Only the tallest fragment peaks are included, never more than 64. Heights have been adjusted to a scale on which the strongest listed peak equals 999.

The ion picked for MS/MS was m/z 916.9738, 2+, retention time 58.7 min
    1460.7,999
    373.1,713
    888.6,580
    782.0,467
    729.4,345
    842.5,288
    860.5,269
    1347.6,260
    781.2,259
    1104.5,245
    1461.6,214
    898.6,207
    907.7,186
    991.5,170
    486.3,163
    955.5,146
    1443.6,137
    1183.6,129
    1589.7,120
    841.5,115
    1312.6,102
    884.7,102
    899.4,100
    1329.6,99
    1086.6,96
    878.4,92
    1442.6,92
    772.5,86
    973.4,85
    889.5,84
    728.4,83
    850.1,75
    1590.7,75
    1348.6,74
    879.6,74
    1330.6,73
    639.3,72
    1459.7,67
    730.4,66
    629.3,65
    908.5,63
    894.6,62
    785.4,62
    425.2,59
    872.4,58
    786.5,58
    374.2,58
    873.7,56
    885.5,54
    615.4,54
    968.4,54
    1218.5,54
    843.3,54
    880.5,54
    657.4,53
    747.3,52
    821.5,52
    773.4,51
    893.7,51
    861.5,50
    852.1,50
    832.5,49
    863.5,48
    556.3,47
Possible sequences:
  EMLFEDLLLNEIPEK, confident
Error: +2.9 ppm; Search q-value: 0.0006; Neutral mass: 1831.933 Da; Peptide ends: one end was not made by the enzyme; Stretches of unproven order: E1-L3, D6-L7, P13-K15
Ions assigned: 373.1 (y3); 374.2 (b3); 486.3 (y4); 615.4 (y5); 729.4 (y6); 747.3 (b6-H2O); 842.5 (y7); 843.3 (y7+i); 878.4 (b7); 955.5 (y8); 973.4 (b8-H2O); 991.5 (b8); 1086.6 (b9-H2O); 1104.5 (b9); 1183.6 (y10); 1218.5 (b10); 1312.6 (y11); 1329.6 (b11-H2O); 1347.6 (b11); 1348.6 (b11+i); 1442.6 (b12-H2O or y12-NH3); 1443.6 (b12-NH3); 1459.7 (y12); 1460.7 (b12); 1461.6 (b12+i)

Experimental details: Sample details: run type: standard; material: synthetic tryptic peptide pool. The fragmentation method was CID, and the measurements were made on Orbitrap Fusion ETD. Fragment masses are of low resolution, good to about 0.5 m/z. The sample consists of synthetic peptides.